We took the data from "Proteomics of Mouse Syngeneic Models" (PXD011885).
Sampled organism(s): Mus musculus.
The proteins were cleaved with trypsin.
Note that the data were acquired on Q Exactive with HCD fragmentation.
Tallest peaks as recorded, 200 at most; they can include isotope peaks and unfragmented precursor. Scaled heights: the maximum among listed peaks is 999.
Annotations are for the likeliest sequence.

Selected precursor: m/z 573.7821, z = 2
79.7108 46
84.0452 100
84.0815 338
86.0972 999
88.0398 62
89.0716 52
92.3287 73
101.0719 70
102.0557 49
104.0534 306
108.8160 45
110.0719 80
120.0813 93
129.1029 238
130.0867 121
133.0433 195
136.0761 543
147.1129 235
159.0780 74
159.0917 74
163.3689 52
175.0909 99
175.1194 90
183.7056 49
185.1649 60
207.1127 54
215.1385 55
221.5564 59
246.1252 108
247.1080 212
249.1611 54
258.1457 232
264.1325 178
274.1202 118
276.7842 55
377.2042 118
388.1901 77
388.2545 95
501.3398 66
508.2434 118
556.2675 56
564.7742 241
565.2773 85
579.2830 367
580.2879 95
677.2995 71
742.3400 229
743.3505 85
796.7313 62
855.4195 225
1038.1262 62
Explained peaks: 147.1129 = y_1, 377.2042 = y_3, 508.2434 = y_4, 579.2830 = y_5, 742.3400 = y_6, 855.4195 = y_7, 129.1029 = y_1-H2O, 130.0867 = y_1-NH3, 258.1457 = y_2-H2O, 274.1202 = b_2-H2O, 388.1901 = b_3-NH3, 101.0719 = a_1, 264.1325 = a_2, 564.7742 = prec-H2O++, 84.0452 = imm(E-H2O), 84.0815 = imm(K-NH3), 86.0972 = imm(L/I), 102.0557 = imm(E), 104.0534 = imm(M), 136.0761 = imm(Y), 565.2773 = prec-H2O++ iso1, 580.2879 = y_5 iso1
Candidates:
1. QYLYAMTEK, confident
Mods: none
Molecular formula: C52H79N11O16S
Theoretical neutral mass: 1145.5427 Da
Mass error: +6.1 ppm
Matched intensity: 69%
Backbone bonds with an ion: 6 of 8
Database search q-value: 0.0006